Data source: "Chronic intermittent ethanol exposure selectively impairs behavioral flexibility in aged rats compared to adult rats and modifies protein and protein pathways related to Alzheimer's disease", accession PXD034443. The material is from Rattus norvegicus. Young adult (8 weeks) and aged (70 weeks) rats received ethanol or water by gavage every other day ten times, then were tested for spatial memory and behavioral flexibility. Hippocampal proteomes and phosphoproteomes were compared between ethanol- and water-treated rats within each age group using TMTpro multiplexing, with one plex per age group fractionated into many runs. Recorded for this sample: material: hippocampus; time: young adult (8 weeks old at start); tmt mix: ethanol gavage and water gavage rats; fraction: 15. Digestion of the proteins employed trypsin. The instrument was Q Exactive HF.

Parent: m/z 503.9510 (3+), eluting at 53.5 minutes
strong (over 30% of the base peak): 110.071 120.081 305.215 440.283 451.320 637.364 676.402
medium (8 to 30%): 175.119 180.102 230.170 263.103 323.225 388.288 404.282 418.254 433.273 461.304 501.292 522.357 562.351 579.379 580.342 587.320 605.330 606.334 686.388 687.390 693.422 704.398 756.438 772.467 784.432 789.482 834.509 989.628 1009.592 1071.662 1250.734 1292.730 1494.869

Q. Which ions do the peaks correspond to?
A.
  451.320 y1 +K[+304.2071]
  579.379 y2 +Q
  433.273 b1 +[+304.2071]-Q
  580.342 b2 +F
  637.364 b3 +G
  784.432 b4 +F
  562.351 y2-NH3
  756.438 a4
  120.081 F immonium
  305.215 whole tag

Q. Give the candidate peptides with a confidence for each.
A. [+304.2071]-QFGFM[+15.9949]QK[+304.2071]
Posterior probability: 99%

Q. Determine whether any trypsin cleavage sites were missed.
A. No missed sites.

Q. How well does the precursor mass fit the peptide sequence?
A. Calculation gives m/z 503.9508, hence an error of +0.3 ppm.

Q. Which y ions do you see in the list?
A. y1 and y2.